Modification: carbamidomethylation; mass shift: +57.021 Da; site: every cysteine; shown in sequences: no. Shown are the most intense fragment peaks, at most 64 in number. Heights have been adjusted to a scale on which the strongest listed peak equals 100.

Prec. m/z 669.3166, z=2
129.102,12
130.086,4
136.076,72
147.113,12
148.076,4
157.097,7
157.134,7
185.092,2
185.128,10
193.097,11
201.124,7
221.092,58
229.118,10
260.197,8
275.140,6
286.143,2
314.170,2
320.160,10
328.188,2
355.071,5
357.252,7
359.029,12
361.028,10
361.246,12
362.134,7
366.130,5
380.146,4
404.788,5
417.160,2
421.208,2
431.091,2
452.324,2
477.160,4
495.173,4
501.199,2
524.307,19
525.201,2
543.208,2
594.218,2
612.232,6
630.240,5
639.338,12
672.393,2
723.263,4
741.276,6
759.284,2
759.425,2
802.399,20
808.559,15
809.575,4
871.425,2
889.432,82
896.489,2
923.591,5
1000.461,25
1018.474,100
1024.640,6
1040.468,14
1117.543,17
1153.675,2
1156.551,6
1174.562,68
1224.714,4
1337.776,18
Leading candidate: YGVESYDYTIK
How sure: confident
Modifications: none | Molecular formula: C62H88N12O21 | Monoisotopic mass: 1336.6187 Da | Mass error: -0.0 ppm | Explained intensity: 76% | Backbone bonds with an ion: 10 of 10 | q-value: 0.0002 | Order taken from the database: none
Explained peaks: 1018.474 = y8, 889.432 = y7, 136.076 = immonium Y, 1174.562 = y10, 221.092 = b2, 1000.461 = y8-H2O, 802.399 = y6, 524.307 = y4, 1117.543 = y9, 129.102 = y1-H2O, 361.246 = y3, 639.338 = y5, 147.113 = y1, 193.097 = a2, 320.160 = b3, 229.118 = int VE, 260.197 = y2, 157.097 = int GV, 201.124 = int VE-CO, 362.134 = int ESY-H2O, 1156.551 = y10-H2O, 366.130 = int SYD, 130.086 = y1-NH3, 380.146 = int ESY, 495.173 = int ESYD, 543.208 = int YDYT, 871.425 = y7-H2O

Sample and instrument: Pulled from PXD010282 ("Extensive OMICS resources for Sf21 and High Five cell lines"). The study's record names Spodoptera frugiperda and Trichoplusia ni. Sample conditions: strain: High Five; material: cells; extract: tryptic peptides, high pH reversed-phase prefractionated; method: MaxQuant Andromeda peak list, HCD FTMS. The peptides come from proteins digested with trypsin. Where isotope peaks gave a fragment's charge, it was converted to its singly charged m/z.